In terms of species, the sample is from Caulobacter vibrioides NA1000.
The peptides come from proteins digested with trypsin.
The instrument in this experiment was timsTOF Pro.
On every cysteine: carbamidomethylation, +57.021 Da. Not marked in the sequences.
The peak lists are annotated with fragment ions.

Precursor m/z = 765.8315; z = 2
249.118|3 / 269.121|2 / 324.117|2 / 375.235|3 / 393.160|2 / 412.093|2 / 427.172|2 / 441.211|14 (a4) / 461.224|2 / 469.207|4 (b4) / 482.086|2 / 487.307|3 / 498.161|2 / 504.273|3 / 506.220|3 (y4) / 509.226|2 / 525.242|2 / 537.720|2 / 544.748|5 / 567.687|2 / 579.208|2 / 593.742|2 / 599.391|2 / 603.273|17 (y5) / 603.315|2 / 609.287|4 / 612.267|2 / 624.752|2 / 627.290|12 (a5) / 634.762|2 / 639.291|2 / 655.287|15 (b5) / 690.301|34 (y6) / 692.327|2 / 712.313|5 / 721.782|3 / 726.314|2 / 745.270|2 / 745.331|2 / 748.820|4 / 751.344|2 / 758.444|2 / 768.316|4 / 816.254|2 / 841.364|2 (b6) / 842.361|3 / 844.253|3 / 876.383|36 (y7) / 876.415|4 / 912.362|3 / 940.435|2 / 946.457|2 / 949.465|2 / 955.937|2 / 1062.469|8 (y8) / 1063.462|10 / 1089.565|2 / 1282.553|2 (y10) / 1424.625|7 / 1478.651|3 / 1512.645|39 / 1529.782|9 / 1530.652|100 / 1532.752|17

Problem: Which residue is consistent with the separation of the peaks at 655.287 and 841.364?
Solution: The difference is 186.077, which corresponds to tryptophan (W), residue mass 186.079.

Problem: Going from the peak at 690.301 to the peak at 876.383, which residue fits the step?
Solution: The spacing comes out at 186.082. That corresponds to tryptophan (W), residue mass 186.079.

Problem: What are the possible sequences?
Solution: FTGYWWSPDESR
Reliability: 0.99